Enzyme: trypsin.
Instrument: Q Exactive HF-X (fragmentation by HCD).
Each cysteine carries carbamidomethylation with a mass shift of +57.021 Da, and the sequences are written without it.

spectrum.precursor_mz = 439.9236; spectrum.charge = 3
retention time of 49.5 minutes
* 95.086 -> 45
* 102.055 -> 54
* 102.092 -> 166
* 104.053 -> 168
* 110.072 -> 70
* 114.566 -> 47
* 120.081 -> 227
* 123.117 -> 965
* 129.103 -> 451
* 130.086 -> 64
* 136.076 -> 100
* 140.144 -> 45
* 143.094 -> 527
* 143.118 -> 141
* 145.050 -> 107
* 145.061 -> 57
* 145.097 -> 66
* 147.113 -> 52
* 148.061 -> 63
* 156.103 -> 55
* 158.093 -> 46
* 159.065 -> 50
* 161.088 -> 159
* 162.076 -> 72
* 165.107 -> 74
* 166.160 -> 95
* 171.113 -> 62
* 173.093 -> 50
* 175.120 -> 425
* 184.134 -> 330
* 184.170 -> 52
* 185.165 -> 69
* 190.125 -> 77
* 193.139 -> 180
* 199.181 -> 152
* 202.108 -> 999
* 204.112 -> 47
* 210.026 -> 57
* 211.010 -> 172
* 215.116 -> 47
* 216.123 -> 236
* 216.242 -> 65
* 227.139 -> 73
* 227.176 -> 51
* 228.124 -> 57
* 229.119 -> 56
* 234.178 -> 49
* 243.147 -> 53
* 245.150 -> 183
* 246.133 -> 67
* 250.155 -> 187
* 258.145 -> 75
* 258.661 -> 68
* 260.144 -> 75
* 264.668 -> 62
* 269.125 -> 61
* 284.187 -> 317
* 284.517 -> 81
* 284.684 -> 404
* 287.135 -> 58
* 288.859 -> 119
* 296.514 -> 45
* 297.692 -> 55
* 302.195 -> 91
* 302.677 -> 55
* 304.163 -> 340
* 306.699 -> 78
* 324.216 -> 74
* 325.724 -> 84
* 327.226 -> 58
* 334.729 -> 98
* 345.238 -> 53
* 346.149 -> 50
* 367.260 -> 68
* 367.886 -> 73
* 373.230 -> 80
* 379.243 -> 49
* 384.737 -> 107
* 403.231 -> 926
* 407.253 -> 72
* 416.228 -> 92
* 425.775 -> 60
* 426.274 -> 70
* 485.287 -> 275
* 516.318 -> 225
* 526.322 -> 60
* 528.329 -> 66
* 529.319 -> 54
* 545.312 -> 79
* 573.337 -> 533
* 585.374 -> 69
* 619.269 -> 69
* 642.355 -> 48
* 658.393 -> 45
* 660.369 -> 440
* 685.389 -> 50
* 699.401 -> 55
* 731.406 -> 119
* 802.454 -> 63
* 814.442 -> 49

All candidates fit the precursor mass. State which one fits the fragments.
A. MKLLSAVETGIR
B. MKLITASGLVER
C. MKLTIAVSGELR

Candidate B: MKLITASGLVER. Matched b and y ion counts: 4 for A, 12 for B and 7 for C.

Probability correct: 99%
Matched peaks:
102.055: imm. E
104.053: imm. M
158.093: y1-NH3
175.120: y1
258.145: internal SGL
258.661: y4++
260.144: b2
287.135: y2-NH3
304.163: y2
373.230: b3
403.231: y3
516.318: y4
573.337: y5
642.355: y6-H2O
658.393: b6
660.369: y6
731.406: y7
802.454: b8
814.442: y8-H2O